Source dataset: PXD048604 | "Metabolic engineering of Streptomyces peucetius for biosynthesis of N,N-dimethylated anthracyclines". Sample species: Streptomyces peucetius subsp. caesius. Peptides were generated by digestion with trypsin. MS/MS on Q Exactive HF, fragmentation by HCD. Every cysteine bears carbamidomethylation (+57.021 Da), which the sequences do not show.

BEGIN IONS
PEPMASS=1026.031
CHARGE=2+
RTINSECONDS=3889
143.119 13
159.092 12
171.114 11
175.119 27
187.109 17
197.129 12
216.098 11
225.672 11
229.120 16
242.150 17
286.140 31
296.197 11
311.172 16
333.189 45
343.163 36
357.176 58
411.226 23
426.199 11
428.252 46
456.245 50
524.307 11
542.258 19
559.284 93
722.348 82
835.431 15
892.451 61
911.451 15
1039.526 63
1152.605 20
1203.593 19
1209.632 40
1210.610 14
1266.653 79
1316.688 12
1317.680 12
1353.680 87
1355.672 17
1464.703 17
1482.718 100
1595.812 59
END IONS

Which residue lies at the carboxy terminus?
Arginine (R)

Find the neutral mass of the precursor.
From (m/z − 1.00728) × 2 we get 2050.047 Da.

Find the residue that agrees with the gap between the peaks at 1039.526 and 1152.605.
Between the peaks lies a gap of 113.079, matching leucine or isoleucine (L/I), for which the residue mass is 113.084.

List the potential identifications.
- AGIDVIESGGLFGIYPEGTR: 99%

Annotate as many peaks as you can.
175.119 is y_1; 333.189 is y_3; 559.284 is y_5; 722.348 is y_6; 835.431 is y_7; 892.451 is y_8; 1039.526 is y_9; 1152.605 is y_10; 1209.632 is y_11; 1266.653 is y_12; 1353.680 is y_13; 1482.718 is y_14; 1595.812 is y_15; 242.150 is b_3; 357.176 is b_4; 456.245 is b_5; 542.258 is y_5-17; 1464.703 is y_14-18; 428.252 is a_5; 143.119 is internal GI-28; 171.114 is internal GI; 229.120 is internal ID; 286.140 is internal GID

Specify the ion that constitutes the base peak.
It is y_14 at m/z 1482.718: the last 14 residues (ESGGLFGIYPEGTR), charge 1+.

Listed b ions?
b3, b4 and b5.

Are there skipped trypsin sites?
No.